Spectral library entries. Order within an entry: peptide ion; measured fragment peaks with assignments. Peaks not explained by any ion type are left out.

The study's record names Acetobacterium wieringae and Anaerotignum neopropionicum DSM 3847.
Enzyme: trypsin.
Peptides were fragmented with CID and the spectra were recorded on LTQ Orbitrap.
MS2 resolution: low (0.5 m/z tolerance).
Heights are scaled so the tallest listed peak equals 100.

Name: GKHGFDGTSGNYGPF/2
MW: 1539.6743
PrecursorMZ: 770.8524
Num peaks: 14
263.13 27 y2
320.22 22 y3
642.40 56 b6
643.24 17 b6 M+1
742.35 15 y14^2
800.32 17 b8
899.47 35 y9
900.40 14 y9 M+1
1058.60 30 b11
1059.60 16 b11 M+1
1221.59 65 b12
1222.54 27 b12 M+1
1278.59 100 b13
1279.61 50 b13 M+1
Confidence: fairly confident

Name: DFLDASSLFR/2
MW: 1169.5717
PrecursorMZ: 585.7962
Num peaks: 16
235.08 21 a2
262.89 51 b2
322.17 63 y2
376.11 20 b3
435.25 12 y3
454.81 12 y8^2
491.30 25 b4
522.45 33 y4
562.40 13 b5
576.81 23 prec-H2O^2
680.31 35 y6
736.13 18 b7
795.43 100 y7
831.47 13 b8-H2O
908.49 88 y8
996.45 15 b9
Confidence: confident

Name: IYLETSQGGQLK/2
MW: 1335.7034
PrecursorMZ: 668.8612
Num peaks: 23
243.20 10 y2-NH3
249.16 28 a2
260.26 18 y2
276.90 37 b2
390.14 19 b3
445.32 8 y4
491.23 14 a4
502.37 57 y5
519.22 14 b4
521.95 12 y10-H2O^2
530.96 32 y10^2
602.32 15 b5-H2O
612.50 14 y11^2
630.32 29 y6
659.85 63 prec-H2O^2
689.27 26 b6-H2O
717.45 76 y7
818.23 40 y8
835.16 34 b7
931.43 7 b9-H2O
947.40 87 y9
1060.72 100 y10
1077.45 40 b10
Confidence: confident